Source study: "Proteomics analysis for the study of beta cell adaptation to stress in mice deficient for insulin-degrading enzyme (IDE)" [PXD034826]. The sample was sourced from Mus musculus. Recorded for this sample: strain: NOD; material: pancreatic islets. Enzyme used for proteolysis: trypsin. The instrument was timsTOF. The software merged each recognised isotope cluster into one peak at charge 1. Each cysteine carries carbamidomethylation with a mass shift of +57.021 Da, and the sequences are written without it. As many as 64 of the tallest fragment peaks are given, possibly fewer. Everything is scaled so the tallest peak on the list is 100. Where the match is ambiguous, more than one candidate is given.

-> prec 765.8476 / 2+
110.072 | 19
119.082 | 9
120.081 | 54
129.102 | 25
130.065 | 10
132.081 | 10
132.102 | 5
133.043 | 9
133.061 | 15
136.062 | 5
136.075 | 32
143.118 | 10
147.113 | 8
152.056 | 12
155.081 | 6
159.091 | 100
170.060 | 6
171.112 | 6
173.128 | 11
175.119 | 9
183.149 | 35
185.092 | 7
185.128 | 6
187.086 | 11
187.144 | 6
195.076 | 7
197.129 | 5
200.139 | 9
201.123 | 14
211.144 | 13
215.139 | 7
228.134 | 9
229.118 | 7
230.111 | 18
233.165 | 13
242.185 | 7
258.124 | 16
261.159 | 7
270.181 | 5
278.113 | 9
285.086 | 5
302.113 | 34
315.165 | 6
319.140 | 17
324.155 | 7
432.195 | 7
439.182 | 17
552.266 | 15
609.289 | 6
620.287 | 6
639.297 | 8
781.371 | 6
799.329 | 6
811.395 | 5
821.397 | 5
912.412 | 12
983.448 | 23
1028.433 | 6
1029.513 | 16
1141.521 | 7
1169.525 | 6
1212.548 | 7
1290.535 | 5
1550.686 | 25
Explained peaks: 133.061 is y1 +N, 319.140 is y2 +W, 230.111 is b2 +TQ, 781.371 is b7, 1028.433 is b9 +SC, 1141.521 is b10 +I, 1212.548 is b11 +A, 302.113 is y2-NH3, 324.155 is internal PPE, 439.182 is internal PPED, 552.266 is internal PPEDI, 639.297 is internal PPEDIS, 133.043 is imm. C(cam), 159.091 is imm. W
Sequences that fit:
1. TQPPEDISCIAWN - 99%
Chemical formula: C66H99N17O23S
Explained intensity: 32%
Species: Mus musculus
Peptide ends: one end was not made by the enzyme